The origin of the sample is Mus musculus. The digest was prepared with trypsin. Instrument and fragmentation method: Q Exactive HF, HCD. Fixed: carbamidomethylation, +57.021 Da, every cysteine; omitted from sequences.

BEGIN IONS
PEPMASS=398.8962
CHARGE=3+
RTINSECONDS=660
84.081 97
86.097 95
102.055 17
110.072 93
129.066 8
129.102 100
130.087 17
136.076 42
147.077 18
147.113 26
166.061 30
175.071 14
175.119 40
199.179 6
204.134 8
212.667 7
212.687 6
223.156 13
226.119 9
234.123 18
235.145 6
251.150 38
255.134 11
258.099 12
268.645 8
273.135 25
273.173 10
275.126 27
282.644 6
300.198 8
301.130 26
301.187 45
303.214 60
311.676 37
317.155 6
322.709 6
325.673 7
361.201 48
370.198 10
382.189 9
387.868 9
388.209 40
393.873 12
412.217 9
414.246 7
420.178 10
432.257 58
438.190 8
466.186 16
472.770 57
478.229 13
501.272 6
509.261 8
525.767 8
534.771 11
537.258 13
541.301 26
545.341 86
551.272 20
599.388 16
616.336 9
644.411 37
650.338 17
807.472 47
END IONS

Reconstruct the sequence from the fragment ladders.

Precursor neutral mass is 1193.667 Da (m/z 398.8962, charge state 3+).

Series: y; read from: C-terminus; start: water plus a proton (19.018):
y1 175.119: +156.101 = R
y2 303.214: +128.095 = K
y3 432.257: +129.043 = E
y4 545.341: +113.084 = L/I
y5 644.411: +99.070 = V
y6 807.472: +163.061 = Y
Step from the final y ion to the whole peptide (MH+): 387.20 = an unassigned stretch

Reading the b ions from the N-terminus, with a proton (1.007) as the start:
b2 251.150: +250.143 = perhaps H + L/I (order unknown)
b3 388.209: +137.059 = H
b4 551.272: +163.063 = Y
b5 650.338: +99.066 = V

Combined: <250.143>HYVLEKR. These steps give only the mass of each gap. Each L may be isoleucine.

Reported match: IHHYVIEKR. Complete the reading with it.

- IH: calculated 250.143, observed 250.143
Peptide mass: 1193.667 Da (calculated).

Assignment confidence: 99%
Labelled peaks: 84.081 immonium K-NH3, 86.097 immonium L/I, 110.072 immonium H, 545.341 y4, 303.214 y2, 432.257 y3, 472.770 y7²⁺, 361.201 y8³⁺, 807.472 y6, 136.076 immonium Y, 175.119 y1, 388.209 b3, 251.150 b2, 644.411 y5, 275.126 int HH, 301.130 int HY, 541.301 y8²⁺, 273.135 int HY-CO, 551.272 b4, 650.338 b5, 102.055 immonium E, 223.156 a2, 537.258 int HHYV, 370.198 b3-H2O, 273.173 y4²⁺, 438.190 int HHY, 414.246 y3-H2O, 325.673 b5²⁺, 322.709 y5²⁺